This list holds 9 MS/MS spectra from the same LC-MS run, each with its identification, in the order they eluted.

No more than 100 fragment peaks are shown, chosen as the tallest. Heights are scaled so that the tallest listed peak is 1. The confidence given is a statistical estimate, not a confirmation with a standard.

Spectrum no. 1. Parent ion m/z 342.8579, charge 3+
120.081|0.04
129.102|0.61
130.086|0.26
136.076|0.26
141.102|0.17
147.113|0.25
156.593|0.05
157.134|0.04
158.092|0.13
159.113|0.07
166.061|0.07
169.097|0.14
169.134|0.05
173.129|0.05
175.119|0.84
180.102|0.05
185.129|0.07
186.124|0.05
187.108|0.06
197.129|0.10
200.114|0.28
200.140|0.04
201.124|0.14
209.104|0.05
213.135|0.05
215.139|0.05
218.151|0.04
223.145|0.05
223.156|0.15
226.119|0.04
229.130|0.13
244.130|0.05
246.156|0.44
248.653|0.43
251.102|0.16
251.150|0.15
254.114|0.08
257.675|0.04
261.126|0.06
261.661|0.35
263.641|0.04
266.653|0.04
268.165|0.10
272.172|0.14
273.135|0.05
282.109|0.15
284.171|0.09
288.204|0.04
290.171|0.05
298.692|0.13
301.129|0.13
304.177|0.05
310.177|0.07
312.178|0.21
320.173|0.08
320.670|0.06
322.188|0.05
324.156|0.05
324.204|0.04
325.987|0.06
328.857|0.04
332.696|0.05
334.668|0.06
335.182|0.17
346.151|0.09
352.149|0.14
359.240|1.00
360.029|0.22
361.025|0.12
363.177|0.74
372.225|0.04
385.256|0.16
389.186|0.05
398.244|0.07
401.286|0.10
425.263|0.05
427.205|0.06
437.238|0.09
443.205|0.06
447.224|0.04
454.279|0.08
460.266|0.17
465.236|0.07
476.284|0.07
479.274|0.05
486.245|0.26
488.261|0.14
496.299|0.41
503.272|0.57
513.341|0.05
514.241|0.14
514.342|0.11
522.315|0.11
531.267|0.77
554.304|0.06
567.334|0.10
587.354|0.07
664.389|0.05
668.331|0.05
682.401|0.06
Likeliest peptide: [+43.0058]-RYPAHLAR, almost certain
Identified fragments:
y3: 359.240
y1: 175.119
b4: 531.267
b2: 363.177
a4: 503.272
y2: 246.156
y4^2: 248.653
y4: 496.299
b1: 200.114
imm. Y: 136.076
a2: 335.182
internal-PA-CO: 141.102
internal-HL-CO: 223.156
internal-HL: 251.150
internal-PA: 169.097
b4-NH3: 514.241
y1-NH3: 158.092
y2-NH3: 229.130
y5: 567.334
b2-NH3: 346.151
y5^2: 284.171
internal-LA: 185.129
b5^2: 334.668
b3-NH3: 443.205
internal-YP: 261.126
internal-AHL: 322.188
y6: 664.389
y6^2: 332.696
b5: 668.331
internal-AH: 209.104
y4-NH3: 479.274
internal-LA-CO: 157.134

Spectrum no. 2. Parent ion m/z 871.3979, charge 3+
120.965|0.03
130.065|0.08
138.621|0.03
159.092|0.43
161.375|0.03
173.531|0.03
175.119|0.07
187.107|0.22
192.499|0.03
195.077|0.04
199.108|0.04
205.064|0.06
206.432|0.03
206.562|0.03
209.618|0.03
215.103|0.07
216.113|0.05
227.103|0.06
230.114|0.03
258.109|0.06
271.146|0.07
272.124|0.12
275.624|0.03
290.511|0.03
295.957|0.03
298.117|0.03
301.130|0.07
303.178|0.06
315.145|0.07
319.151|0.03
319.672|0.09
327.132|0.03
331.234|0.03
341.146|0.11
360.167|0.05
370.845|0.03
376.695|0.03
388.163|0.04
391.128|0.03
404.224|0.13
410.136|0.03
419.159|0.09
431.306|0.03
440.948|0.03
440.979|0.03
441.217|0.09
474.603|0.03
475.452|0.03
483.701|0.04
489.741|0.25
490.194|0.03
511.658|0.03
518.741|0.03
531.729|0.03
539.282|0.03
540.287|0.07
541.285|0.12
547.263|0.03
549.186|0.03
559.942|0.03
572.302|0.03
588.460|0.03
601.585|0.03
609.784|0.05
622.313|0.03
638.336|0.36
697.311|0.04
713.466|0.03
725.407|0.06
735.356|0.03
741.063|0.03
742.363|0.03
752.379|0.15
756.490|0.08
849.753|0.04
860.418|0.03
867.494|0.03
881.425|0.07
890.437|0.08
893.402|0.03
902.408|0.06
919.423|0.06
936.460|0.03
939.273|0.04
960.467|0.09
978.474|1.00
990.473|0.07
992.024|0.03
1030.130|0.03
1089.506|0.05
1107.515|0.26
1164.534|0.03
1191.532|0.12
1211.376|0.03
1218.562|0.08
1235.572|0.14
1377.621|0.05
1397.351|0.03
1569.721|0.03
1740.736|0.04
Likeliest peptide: DVGM[+15.9949]ADKSVASGGWQEPENPHTQR, almost certain
Identified fragments:
y8: 978.474
imm. W: 159.092
y5: 638.336
y9: 1107.515
y8^2: 489.741
a2: 187.107
y6: 752.379
y10: 1235.572
y3: 404.224
b13: 1191.532
y4: 541.285
b3: 272.124
internal-PEN: 341.146
y5^2: 319.672
y7^2: 441.217
b4: 419.159
y8-H2O: 960.467
y10-NH3: 1218.562
y1: 175.119
y4^2: 271.146
y7: 881.425
internal-GGW: 301.130
b2: 215.103
internal-WQ: 315.145
y2: 303.178
b9: 919.423
internal-GM[+15.9949]: 205.064
internal-EP: 227.103
internal-QE: 258.109
y10-NH3^2: 609.784
b14: 1377.621
y9-H2O: 1089.506
internal-EP-CO: 199.108
internal-SGGW: 388.163
y6-NH3: 735.356
internal-TQ: 230.114
internal-GM[+15.9949]AD: 391.128
y6^2: 376.695
b5: 490.194

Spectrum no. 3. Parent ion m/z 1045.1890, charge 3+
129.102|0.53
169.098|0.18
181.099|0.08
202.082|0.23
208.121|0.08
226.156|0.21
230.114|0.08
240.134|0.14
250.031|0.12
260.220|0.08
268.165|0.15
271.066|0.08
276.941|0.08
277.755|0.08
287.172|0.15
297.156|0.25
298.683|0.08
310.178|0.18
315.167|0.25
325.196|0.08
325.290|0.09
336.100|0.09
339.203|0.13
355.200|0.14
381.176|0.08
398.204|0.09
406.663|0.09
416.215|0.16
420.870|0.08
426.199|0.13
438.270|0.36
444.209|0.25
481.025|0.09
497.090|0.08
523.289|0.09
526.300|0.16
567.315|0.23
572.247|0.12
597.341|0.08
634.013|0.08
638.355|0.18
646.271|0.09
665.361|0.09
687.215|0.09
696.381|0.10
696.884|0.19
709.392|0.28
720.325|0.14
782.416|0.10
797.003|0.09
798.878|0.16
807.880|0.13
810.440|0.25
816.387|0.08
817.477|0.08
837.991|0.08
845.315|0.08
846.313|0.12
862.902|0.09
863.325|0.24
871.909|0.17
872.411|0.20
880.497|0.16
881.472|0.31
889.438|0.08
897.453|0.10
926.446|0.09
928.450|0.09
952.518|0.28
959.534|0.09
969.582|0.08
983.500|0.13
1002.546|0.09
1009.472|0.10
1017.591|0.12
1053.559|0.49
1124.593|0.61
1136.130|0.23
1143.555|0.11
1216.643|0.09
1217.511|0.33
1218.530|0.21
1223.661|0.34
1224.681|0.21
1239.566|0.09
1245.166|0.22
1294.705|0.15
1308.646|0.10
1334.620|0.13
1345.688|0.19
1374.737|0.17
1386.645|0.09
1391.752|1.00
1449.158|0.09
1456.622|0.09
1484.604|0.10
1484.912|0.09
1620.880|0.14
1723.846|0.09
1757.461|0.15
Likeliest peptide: GGSLESDGC[+57.0215]PKEPAKTQPAVATAATAAEKYK, almost certain
Identified fragments:
y14: 1391.752
y11: 1124.593
y1-H2O: 129.102
y10: 1053.559
y3: 438.270
y12: 1223.661
b12: 1217.511
y8: 881.472
y9: 952.518
y6: 709.392
b4: 315.167
b4-H2O: 297.156
y7: 810.440
b5: 444.209
b9: 863.325
y22^2: 1136.130
y4: 567.315
b3: 202.082
internal-PK: 226.156
b17^2 iso1: 872.411
y26^2: 1345.688
y2: 310.178
internal-PA: 169.098
y5: 638.355
b17^2: 871.909
y14-NH3: 1374.737
a5: 416.215
internal-PAKTQ: 526.300
b16-H2O^2: 798.878
internal-PAV: 268.165
a4: 287.172
y13: 1294.705
y16: 1620.880
y6^2: 355.200
internal-PAVA: 339.203
b5-H2O: 426.199
b16^2: 807.880
y14^2: 696.381
b17-H2O^2: 862.902
internal-PKEPA: 523.289
internal-TQPA: 398.204
b7: 646.271
b9-H2O: 845.315
internal-TQ: 230.114

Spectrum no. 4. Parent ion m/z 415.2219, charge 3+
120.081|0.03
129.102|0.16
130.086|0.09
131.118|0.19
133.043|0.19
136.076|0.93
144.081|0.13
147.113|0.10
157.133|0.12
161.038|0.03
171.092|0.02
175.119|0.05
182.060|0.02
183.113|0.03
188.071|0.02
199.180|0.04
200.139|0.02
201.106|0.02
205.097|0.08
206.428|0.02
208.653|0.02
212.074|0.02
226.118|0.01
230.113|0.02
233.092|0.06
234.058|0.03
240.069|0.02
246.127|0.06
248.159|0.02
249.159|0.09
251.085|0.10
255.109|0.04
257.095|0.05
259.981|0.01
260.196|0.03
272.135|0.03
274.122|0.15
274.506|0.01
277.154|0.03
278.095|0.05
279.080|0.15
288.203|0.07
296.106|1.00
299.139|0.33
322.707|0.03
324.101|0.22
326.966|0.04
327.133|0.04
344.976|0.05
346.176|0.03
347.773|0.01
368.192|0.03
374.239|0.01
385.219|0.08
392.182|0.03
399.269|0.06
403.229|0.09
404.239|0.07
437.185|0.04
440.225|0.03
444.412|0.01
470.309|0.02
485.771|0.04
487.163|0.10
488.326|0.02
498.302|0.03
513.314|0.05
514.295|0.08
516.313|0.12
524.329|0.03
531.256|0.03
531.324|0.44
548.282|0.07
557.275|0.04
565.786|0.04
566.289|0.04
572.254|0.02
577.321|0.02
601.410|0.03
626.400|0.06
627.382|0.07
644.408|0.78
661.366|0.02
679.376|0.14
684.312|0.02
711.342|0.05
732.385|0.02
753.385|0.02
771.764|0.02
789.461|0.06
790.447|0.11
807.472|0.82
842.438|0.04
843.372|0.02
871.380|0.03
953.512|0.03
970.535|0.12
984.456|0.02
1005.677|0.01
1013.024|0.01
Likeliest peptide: LC[+57.0215]YYIDRLK, almost certain
Identified fragments:
internal-C[+57.0215]Y-CO: 296.106
imm. Y: 136.076
y6: 807.472
y5: 644.408
y4: 531.324
internal-YY-CO: 299.139
internal-C[+57.0215]Y: 324.101
imm. C(cam): 133.043
y1-H2O: 129.102
b2: 274.122
y7: 970.535
y6-NH3: 790.447
internal-C[+57.0215]YY: 487.163
y1: 147.113
y1-NH3: 130.086
internal-YI-CO: 249.159
y4-NH3: 514.295
internal-IDR: 385.219
y6^2: 404.239
y5-NH3: 627.382
internal-YIDR: 548.282
a2: 246.127
y5-H2O: 626.400
y6-H2O: 789.461
y3-NH3: 399.269
y4-H2O: 513.314
internal-YY: 327.133
y8-NH3^2: 557.275
b3: 437.185
y7^2: 485.771
y8^2 iso1: 566.289
y8^2: 565.786
internal-DR: 272.135
y5^2: 322.707
internal-IDRL: 498.302
internal-YID: 392.182
y7-NH3: 953.512
y2: 260.196
internal-YI: 277.154
y3^2: 208.653
y3-NH3^2: 200.139
b7: 984.456

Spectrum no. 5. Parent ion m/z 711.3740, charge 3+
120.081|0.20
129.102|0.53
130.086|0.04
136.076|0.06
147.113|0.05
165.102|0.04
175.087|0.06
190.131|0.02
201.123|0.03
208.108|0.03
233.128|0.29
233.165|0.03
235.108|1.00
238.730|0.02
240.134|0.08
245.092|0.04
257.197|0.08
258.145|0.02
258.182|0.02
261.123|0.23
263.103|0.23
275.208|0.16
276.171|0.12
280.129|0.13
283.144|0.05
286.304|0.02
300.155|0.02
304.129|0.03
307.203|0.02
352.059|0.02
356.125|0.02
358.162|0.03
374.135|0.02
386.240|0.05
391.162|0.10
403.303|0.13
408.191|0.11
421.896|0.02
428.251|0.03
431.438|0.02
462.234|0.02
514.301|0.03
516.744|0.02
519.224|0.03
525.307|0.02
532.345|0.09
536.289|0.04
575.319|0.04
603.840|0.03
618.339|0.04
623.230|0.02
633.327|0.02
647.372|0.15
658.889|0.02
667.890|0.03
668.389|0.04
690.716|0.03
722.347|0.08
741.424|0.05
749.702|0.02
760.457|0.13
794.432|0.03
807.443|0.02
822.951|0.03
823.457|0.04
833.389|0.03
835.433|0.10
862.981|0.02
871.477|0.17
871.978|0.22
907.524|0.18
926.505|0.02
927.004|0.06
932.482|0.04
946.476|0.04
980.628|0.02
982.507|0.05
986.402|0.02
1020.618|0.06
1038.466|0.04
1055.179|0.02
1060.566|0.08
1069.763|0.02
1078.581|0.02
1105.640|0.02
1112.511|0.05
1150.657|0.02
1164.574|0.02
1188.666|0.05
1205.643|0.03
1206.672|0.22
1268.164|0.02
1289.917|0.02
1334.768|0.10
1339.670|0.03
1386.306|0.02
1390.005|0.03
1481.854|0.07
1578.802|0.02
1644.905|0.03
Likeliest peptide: DFQPYFKGEIFLDEKKK, almost certain
Identified fragments:
a2: 235.108
y1-H2O: 129.102
internal-PY-CO: 233.128
b2: 263.103
internal-PY: 261.123
y10: 1206.672
y14^2 iso1: 871.978
imm. F: 120.081
y7: 907.524
y14^2: 871.477
y2: 275.208
y5: 647.372
y6: 760.457
y3: 403.303
internal-FK: 276.171
internal-PYF: 408.191
y11: 1334.768
b3: 391.162
y4: 532.345
internal-EK-H2O: 240.134
internal-PYFKGE: 722.347
y2-H2O: 257.197
imm. Y: 136.076
y15-NH3^2: 927.004
y8: 1020.618
y12^2: 741.424
y1: 147.113
b9: 1112.511
y10-H2O: 1188.666
internal-EKK: 386.240
b2-H2O: 245.092
y1-NH3: 130.086
internal-PYFK: 536.289
y13^2 iso1: 823.457
y11^2 iso1: 668.389
internal-LDE: 358.162
y13: 1644.905
y11^2: 667.890
y10^2: 603.840
y13^2: 822.951
internal-KGEI: 428.251
y2-NH3: 258.182
internal-GEI: 300.155
internal-EK: 258.145
b3-NH3: 374.135
y15-H2O^2: 926.505
internal-FKGE: 462.234

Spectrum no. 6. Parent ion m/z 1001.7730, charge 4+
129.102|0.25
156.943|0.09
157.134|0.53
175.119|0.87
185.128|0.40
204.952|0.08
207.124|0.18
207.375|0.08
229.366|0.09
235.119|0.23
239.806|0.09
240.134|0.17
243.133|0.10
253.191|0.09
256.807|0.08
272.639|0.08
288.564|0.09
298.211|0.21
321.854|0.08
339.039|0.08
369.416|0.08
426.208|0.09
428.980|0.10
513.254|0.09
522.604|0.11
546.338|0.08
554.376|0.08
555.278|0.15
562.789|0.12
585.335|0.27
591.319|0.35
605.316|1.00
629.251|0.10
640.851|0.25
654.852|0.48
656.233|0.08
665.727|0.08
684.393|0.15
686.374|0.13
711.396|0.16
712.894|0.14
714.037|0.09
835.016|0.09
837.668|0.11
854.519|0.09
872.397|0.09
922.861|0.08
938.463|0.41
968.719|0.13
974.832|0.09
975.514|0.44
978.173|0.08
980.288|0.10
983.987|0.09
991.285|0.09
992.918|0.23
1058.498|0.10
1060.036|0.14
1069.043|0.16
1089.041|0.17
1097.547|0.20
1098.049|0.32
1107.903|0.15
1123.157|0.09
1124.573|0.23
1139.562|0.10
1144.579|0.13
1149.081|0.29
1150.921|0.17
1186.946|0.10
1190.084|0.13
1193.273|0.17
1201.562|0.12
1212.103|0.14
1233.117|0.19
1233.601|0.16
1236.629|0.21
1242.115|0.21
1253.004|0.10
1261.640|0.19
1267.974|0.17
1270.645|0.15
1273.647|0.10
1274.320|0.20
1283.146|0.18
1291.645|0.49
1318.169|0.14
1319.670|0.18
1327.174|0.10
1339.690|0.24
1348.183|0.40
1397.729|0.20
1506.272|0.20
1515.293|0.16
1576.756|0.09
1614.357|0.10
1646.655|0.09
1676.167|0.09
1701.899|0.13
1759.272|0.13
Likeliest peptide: AIIEKEYQPHVIVSTTGPNPFTTLTDRELEEYRR with an M+1 precursor, highly likely
Identified fragments:
b10^2: 605.316
y1: 175.119
a2: 157.134
y22^2: 1291.645
b11^2: 654.852
b8: 975.514
b2: 185.128
y23^2: 1348.183
y18^2 iso1: 1098.049
internal-PH: 235.119
b3: 298.211
y21^2: 1242.115
y18^2: 1097.547
y26-NH3^2: 1506.272
y24^2: 1397.729
y21-H2O^2: 1233.117
internal-PH-CO: 207.124
y18-NH3^2: 1089.041
y21-NH3^2: 1233.601
y17^2: 1069.043
b12^2: 711.396
b6: 684.393
y17-H2O^2: 1060.036
y20-NH3^2: 1190.084
internal-IE: 243.133
y32^3: 1273.647
y19-NH3^2: 1139.562
internal-PHVIV: 546.338

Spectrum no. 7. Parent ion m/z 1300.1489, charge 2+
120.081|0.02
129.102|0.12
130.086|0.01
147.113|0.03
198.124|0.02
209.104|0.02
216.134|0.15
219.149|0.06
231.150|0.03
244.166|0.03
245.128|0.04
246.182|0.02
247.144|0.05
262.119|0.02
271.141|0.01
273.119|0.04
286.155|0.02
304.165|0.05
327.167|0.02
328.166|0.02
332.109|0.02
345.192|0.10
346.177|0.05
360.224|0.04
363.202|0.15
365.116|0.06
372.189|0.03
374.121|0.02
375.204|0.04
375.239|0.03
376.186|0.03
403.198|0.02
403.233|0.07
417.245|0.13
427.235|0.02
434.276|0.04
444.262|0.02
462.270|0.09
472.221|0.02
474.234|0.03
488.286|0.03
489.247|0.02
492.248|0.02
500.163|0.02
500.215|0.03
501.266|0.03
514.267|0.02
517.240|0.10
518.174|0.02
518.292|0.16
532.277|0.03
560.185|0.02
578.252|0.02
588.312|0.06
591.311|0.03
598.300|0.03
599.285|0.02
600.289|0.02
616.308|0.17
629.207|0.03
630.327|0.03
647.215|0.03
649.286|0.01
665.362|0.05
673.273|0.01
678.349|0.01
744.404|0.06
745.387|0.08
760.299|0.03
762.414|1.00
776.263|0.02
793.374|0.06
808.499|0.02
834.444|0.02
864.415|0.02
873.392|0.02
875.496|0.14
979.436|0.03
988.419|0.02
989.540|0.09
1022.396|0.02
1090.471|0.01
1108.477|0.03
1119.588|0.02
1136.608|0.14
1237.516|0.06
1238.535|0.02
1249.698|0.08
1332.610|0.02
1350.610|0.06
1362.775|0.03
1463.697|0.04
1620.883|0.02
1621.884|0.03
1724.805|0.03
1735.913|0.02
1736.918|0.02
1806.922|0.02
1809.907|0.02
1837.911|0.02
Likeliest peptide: SKFVESDADEELLFNIPFTGNVK, almost certain
Identified fragments:
y7: 762.414
internal-PFTGNV: 616.308
y5: 518.292
b3: 363.202
b2: 216.134
y10: 1136.608
y8: 875.496
y4: 417.245
y1-H2O: 129.102
internal-PFTGN: 517.240
b3-H2O: 345.192
b4: 462.270
y9: 989.540
y7-NH3: 745.387
y11: 1249.698
b7: 793.374
internal-FV-CO: 219.149
b11: 1237.516
y7-H2O: 744.404
b12: 1350.610
y6: 665.362
b3-NH3: 346.177
internal-FV: 247.144
b13: 1463.697
internal-LFN: 375.204
internal-TGN: 273.119
a4: 434.276
internal-PF: 245.128
y3: 360.224
internal-FVE: 376.186
internal-KFV: 375.239
y5-NH3: 501.266
y12: 1362.775
b5: 591.311
b9: 979.436
y1: 147.113
b10: 1108.477
b15: 1724.805
internal-LLFN: 488.286
internal-TGNV: 372.189
b12-H2O: 1332.610
internal-DEE: 374.121
imm. F: 120.081
internal-PFTG: 403.198
y10-NH3: 1119.588
y2: 246.182
b2-H2O: 198.124
internal-ESD: 332.109
internal-FN: 262.119
b8: 864.415
y16: 1806.922
b4-H2O: 444.262
y1-NH3: 130.086
b6: 678.349
internal-GNV: 271.141
b10-H2O: 1090.471

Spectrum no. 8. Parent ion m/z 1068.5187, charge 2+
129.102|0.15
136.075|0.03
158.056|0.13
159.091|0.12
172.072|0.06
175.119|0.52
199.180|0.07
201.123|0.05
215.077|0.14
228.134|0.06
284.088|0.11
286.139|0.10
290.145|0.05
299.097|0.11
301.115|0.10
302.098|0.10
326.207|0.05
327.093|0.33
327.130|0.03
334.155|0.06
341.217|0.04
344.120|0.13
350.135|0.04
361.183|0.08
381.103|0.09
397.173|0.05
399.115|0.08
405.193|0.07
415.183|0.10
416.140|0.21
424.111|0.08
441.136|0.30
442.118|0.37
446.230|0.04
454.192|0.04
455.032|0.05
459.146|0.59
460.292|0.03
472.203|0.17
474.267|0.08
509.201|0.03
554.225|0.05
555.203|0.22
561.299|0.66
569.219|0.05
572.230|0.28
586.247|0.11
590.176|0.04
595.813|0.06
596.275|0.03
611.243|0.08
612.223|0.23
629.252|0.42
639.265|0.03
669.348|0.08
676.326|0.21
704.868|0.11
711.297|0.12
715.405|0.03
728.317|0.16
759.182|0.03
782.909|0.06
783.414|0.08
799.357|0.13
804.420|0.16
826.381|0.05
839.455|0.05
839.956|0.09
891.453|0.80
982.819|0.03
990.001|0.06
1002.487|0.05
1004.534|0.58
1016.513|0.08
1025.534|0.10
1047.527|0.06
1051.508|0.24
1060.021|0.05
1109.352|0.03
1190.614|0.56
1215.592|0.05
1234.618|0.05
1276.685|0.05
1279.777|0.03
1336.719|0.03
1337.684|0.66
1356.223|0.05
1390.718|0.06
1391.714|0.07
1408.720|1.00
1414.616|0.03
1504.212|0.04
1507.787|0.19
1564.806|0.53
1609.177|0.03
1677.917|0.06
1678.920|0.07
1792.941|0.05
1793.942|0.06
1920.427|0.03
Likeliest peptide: [+43.0058]-NGEDLGVAFWISKDSLADR, almost certain
Identified fragments:
y12: 1408.720
y8: 891.453
y5: 561.299
y11: 1337.684
b4: 459.146
y9: 1004.534
y10: 1190.614
y14: 1564.806
y1: 175.119
b6: 629.252
b4-NH3: 442.118
b3-NH3: 327.093
b4-H2O: 441.136
b5: 572.230
b6-NH3: 612.223
b5-NH3: 555.203
y6: 676.326
y13: 1507.787
b7: 728.317
y7: 804.420
b2: 215.077
b3: 344.120
b8: 799.357
b1: 158.056
imm. W: 159.091
b7-NH3: 711.297
internal-GED-H2O: 284.088
y12^2: 704.868
internal-DLG: 286.139
internal-GEDL: 415.183
internal-GED: 302.098
y15^2 iso1: 839.956
y3: 361.183
y11^2: 669.348
y4: 474.267
y14^2 iso1: 783.414
b6-H2O: 611.243
internal-AFW: 405.193
y12-H2O iso1: 1391.714
internal-FW: 334.155
y10^2: 595.813
y12-H2O: 1390.718
internal-GVA: 228.134
y14^2: 782.909
y18^2: 990.001
internal-IS: 201.123
b5-H2O: 554.225
y2: 290.145
y15^2: 839.455
internal-LGVA: 341.217

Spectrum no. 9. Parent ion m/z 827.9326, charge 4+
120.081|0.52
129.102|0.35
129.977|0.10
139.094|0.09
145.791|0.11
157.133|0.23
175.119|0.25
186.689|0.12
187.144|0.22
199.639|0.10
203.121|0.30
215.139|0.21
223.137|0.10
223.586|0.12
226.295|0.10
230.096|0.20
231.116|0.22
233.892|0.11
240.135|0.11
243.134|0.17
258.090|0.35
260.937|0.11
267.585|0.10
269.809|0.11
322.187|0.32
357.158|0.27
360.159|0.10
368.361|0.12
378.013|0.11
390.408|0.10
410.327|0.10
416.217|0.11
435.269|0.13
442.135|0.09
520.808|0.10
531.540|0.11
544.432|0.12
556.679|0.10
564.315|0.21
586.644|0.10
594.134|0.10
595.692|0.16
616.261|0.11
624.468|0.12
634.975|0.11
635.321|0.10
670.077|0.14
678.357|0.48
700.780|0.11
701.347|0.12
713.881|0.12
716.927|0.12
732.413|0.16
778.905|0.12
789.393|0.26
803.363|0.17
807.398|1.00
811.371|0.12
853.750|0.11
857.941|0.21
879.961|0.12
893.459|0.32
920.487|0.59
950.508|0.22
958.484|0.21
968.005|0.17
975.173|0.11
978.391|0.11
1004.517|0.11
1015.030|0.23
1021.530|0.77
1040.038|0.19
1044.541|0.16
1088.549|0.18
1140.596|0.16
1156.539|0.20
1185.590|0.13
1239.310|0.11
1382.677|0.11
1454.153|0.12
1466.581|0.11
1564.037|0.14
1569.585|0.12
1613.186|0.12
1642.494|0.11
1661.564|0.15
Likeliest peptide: MVEKEKDALEGEKNIAIEFLTLENEIFR, highly likely
Identified fragments:
y6: 807.398
y8: 1021.530
y7: 920.487
imm. F: 120.081
y5: 678.357
y2: 322.187
b16^2: 893.459
a2: 203.121
y6-H2O: 789.393
y1: 175.119
b2: 231.116
b15^2: 857.941
y4: 564.315
b9: 1044.541
y3: 435.269
y8-NH3: 1004.517
b3: 360.159

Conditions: The sample was taken from Homo sapiens. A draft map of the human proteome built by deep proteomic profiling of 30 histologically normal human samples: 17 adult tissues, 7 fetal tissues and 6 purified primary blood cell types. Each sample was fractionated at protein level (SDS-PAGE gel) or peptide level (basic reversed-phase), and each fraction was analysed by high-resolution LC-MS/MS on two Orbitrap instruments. Experimental condition: clinical group: histologically normal; time: fetal; material: ovary; extract: basic reversed-phase peptide fractionation; method: basic reversed-phase fractionation, LTQ Orbitrap Elite; fraction: 17. Enzyme: trypsin. Dissociation method: HCD.